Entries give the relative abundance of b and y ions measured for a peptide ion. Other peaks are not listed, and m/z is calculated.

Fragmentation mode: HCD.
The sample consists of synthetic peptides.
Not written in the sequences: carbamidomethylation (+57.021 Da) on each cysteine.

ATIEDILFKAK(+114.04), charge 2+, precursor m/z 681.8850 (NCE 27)
1190.678/110 y(9) | 1102.614/140 b(10) | 1077.594/589 y(8) | 1031.577/30 b(9) |
948.551/649 y(7) | 903.482/50 b(8) | 833.524/320 y(6) | 756.414/110 b(7) |
720.440/999 y(5) | 646.366/30 y(10)^2 | 643.330/250 b(6) | 607.356/909 y(4) |
595.843/160 y(9)^2 | 539.301/40 y(8)^2 | 530.246/310 b(5) | 460.288/490 y(3) |
415.219/120 b(4) | 332.193/300 y(2) | 286.176/60 b(3) | 261.156/250 y(1) |
173.092/100 b(2)

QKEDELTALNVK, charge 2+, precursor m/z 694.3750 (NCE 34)
1131.589/884 y(10) | 1002.547/517 y(9) | 887.520/436 y(8) | 758.477/551 y(7) |
645.393/861 y(6) | 630.346/310 y(11)^2 | 544.345/471 y(5) | 473.308/482 y(4) |
386.203/230 b(3) | 360.224/838 y(3) | 257.161/80 b(2) | 246.181/586 y(2) |
147.113/999 y(1)